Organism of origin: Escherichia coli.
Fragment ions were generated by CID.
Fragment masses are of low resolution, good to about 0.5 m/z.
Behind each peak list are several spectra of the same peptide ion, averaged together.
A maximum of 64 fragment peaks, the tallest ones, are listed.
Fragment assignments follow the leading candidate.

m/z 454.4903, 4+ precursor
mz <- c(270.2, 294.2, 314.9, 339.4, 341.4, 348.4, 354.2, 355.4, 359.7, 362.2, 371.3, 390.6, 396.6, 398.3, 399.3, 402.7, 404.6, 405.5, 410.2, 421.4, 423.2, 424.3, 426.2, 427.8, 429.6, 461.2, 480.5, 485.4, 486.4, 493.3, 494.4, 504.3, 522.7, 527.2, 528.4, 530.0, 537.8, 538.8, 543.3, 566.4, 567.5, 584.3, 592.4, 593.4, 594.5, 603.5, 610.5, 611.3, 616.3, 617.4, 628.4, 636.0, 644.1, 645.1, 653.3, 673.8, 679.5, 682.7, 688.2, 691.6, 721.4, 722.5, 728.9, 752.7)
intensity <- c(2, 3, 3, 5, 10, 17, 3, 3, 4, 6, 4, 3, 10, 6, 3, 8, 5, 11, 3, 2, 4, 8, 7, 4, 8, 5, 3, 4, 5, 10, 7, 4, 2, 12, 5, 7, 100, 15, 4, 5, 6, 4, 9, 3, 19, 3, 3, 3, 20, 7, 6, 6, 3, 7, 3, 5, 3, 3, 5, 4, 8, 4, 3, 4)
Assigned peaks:
537.8,y9²⁺
594.5,y10²⁺
527.2,b5
341.4,b3
493.3,y4
396.6,y10³⁺
592.4,y5
721.4,y6
398.3,b4
628.4,b6
722.5,y6 13C
294.2,y2
593.4,y5 13C
270.2,b2
Potential peptides:
  RLAGETLSEHEVAQFK	99%
Modifications: none | Calculated monoisotopic mass: 1813.9323 Da | Explained intensity: 43% | Cleavages seen: 10 of 15 | Protein: Uronate isomerase (uxaC, P0A8G3) | Species: Escherichia coli | Residues whose order the peaks leave open: R1-L2, S8-H10, A13-Q14, F15-K16